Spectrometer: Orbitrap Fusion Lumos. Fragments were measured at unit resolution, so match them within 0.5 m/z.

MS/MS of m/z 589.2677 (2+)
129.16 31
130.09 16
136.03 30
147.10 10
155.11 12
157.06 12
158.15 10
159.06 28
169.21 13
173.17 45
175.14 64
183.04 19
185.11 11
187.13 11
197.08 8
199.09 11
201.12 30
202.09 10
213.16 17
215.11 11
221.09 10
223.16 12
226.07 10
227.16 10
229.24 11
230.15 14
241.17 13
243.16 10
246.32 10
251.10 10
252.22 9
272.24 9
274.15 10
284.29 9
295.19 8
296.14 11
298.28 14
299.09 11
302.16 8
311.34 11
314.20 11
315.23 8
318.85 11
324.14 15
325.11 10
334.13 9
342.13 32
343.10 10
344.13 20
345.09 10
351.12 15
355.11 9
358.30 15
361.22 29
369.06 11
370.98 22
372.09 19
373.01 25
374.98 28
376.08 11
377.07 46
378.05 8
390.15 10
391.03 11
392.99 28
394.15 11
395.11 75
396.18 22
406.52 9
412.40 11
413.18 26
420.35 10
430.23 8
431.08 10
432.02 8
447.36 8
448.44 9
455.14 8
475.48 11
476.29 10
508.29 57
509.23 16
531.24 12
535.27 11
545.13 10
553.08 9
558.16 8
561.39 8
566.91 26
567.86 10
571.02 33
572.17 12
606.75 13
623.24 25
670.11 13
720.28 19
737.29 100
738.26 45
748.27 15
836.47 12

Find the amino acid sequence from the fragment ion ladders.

The uncharged mass of the precursor at m/z 589.2677 (2+) is 1176.521 Da.

y ladder (C-terminus first), start = water + proton (19.018):
y1 175.14: +156.12 = R
y2 361.22: +186.08 = W
y3 508.29: +147.07 = F
y4 623.24: +114.95 = D
y5 737.29: +114.05 = N
y6 836.47: +99.18 = V
Whole peptide (MH+) minus the last y ion: 341.06 = a stretch of undetermined residues

In the b series, reading runs from the N-terminus and begins at a proton (1.007):
b2 241.17: +240.16 = a mass that would fit C + H
b3 342.13: +100.96 = T

These singly charged ions give only part of the sequence: <240.16>TVNDFWR.

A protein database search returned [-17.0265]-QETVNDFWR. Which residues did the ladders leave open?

240.16 = [-17.0265]-QE (calculated 240.075)
The whole peptide comes to 1176.520 Da, against 1176.521 measured.

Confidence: 0.99
Matched peaks: y5 (737.29), y1 (175.14), y3 (508.29), y5 M+1 (738.26), b3 (342.13), y2 (361.22), imm W (159.06), y4 (623.24), y2-NH3 (344.13), a2 (213.16), y3 M+1 (509.23), b3-H2O (324.14), b2 (241.17), y6 (836.47), b2-H2O (223.16), a3 (314.20)